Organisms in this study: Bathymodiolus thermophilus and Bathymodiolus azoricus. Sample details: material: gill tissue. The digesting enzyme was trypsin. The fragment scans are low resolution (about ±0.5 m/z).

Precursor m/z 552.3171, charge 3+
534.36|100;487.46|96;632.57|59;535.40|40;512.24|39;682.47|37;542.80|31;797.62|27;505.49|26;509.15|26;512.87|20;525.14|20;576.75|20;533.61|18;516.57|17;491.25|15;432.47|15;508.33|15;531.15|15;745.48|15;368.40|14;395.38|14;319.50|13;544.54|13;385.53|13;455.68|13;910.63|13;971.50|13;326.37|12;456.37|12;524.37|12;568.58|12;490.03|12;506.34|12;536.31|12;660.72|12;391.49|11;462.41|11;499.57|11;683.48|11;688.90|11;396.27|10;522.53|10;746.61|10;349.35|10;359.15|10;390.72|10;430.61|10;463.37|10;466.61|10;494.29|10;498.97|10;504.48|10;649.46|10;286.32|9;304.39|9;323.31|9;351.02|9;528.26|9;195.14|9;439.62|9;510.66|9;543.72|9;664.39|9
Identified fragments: {"391.49": "y(3)", "456.37": "b(4)", "487.46": "y(8)++", "504.48": "y(4)", "512.24": "b(9)++", "576.75": "b(10)++", "632.57": "y(5)", "682.47": "b(6)", "745.48": "y(6)", "797.62": "b(7)", "910.63": "b(8)"}
Best candidate: IDNILIDIIQITDR (0.99)
Molecular formula: C73H127N19O24
Precursor error: -0.4 ppm
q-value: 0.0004
Observed mass: 1653.929 Da
Residues the ladder does not order: I1-I4, T12-R14